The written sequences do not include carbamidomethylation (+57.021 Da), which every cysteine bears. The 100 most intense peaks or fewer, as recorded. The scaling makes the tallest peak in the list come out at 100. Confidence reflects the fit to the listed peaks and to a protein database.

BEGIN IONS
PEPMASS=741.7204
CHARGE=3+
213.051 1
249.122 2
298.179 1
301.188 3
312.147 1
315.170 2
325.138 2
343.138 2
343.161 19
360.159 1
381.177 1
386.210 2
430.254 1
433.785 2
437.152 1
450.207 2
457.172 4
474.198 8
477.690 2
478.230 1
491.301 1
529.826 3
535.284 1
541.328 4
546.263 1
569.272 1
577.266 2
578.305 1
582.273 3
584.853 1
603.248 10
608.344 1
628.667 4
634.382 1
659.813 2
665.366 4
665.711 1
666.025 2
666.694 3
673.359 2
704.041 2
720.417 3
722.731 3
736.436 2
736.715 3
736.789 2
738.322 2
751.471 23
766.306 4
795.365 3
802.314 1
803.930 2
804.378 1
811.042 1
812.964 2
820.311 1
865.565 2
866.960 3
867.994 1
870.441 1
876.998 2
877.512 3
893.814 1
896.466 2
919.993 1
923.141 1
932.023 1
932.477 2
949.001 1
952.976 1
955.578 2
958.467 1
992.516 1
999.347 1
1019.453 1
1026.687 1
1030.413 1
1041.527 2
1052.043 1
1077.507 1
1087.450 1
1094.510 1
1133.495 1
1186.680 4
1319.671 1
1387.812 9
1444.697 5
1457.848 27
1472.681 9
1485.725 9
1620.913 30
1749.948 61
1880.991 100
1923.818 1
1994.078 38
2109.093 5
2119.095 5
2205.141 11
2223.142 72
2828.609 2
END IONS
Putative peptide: NDLMEYAK(+72.02)QHGIPIPVTPK (0.90)
Chemical formula: C100H159N25O30S | Calculated monoisotopic mass: 2222.1405 Da | Precursor mass error: -0.5 ppm | Cleavages seen: 10 of 18 | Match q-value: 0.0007 | Protein: Argininosuccinate synthase (Ass1, P16460) | Position in protein: 158-176 | Organism: Mus musculus | Neutral mass: 2222.139 Da | Order taken from the database: A7-K8, H10-I12, P13-I14, P15-K19
What each peak is: 213.051: b2-NH3, 315.170: a3, 343.161: b3, 360.159: int DLM, 457.172: b4-NH3, 474.198: b4, 529.826: y10²⁺, 541.328: y5, 603.248: b5, 665.366: y17³⁺, 720.417: y13-H2O²⁺, 751.471: y7, 766.306: b6, 820.311: b7-NH3, 866.960: y15-NH3²⁺, 932.477: y16-NH3²⁺, 1019.453: b8-H2O, 1186.680: y11, 1457.848: y13, 1472.681: b12, 1620.913: y14, 1749.948: y15, 1880.991: y16, 1994.078: y17, 2109.093: y18, 2223.142: p

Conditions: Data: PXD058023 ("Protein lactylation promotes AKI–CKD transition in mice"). Sample origin: Mus musculus. The sample: material: kidney. Protease: trypsin. Acquisition instrument: timsTOF Pro. Processing: isotope clusters collapsed and converted to charge 1; other peaks left as measured.